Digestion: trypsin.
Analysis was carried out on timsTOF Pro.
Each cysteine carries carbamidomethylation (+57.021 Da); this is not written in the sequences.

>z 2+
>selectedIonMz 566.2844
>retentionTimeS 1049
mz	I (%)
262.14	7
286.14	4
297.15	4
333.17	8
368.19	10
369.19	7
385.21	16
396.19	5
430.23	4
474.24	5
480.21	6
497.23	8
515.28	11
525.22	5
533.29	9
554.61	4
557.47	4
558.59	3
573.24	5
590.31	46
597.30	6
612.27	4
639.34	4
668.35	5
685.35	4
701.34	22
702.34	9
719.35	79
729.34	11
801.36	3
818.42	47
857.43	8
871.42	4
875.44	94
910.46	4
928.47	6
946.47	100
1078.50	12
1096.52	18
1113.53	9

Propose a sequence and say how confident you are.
{"GQAGVEGSLADK": "very strong, 99%"}

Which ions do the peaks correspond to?
262.14  y2
286.14  internal-GVE
333.17  y3
396.19  b5-NH3
515.28  y5-H2O
525.22  b6-NH3
533.29  y5
590.31  y6
701.34  y7-H2O
719.35  y7
818.42  y8
857.43  y9-H2O
875.44  y9
928.47  y10-H2O
946.47  y10